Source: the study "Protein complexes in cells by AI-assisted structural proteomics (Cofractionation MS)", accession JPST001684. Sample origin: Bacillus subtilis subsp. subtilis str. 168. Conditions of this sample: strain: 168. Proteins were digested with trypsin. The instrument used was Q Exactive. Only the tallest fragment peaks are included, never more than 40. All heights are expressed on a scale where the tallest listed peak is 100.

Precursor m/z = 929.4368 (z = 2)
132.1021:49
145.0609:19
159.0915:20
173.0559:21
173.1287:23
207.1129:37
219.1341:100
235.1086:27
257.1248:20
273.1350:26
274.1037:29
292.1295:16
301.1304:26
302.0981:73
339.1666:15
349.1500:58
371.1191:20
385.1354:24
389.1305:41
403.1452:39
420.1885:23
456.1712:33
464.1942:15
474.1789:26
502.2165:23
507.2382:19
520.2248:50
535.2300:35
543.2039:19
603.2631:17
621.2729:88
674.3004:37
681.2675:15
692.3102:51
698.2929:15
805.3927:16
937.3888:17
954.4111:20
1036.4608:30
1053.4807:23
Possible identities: {"SFNWYQQVIATN[Deamidated]GESL": "50%", "SFNWYQQVIATN[Deamidated]GESI": "50%"}
Mass alone cannot separate the I and L versions.
Peak identities for the leading candidate: y2 219.1341, y6 621.2729, N[Deamidated]GE internal 302.0981, b3 349.1500, y7 692.3102, y5 520.2248, y1 132.1021, N[Deamidated]GES internal 389.1305, TN[Deamidated]GE internal 403.1452, y7-H2O 674.3004, a2 207.1129, b4 535.2300, b8-NH3 1036.4608, TN[Deamidated]G internal 274.1037, b2 235.1086, NW-CO internal 273.1350, NW internal 301.1304, YQQ internal 420.1885, b8 1053.4807, y5-H2O 502.2165, N[Deamidated]G internal 173.0559, W immonium 159.0915, b7 954.4111, QQ internal 257.1248, N[Deamidated]G-CO internal 145.0609, a4 507.2382, y6-H2O 603.2631, b7-NH3 937.3888, y8 805.3927, YQ internal 292.1295, b5-NH3 681.2675, NWY internal 464.1942, b5 698.2929